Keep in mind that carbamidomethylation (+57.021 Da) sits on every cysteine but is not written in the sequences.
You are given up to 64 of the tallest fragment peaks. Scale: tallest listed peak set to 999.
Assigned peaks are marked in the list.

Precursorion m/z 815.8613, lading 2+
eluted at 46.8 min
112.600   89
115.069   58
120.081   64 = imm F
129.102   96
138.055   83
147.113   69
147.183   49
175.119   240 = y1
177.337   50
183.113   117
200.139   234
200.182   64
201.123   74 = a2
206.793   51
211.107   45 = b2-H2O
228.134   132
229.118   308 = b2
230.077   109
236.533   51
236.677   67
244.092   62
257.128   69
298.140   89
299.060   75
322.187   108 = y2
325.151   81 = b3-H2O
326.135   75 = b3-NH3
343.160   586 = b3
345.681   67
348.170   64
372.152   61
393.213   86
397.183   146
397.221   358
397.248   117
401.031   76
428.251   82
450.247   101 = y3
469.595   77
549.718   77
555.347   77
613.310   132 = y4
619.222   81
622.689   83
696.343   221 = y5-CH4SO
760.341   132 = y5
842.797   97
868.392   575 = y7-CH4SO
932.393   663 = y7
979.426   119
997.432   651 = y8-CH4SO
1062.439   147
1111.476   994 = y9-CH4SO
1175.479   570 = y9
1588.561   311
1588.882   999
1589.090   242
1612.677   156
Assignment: LDNLNEGDM(ox)YQFR, probability 0.99
Molecular formula: C69H103N19O25S
Error: -0.8 ppm
Matched intensity: 52%
Cleavages seen: 9 of 12
Neutral mass: 1629.708 Da
Order taken from the database: L1-D2, N5-E6, G7-D8

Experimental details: Sample source (organism): Schistosoma mansoni. Sample details: material: esophageal fragment of adult worm; time: adult, 45 days after mouse infection. Proteolysis: trypsin. The instrument used was Q Exactive HF.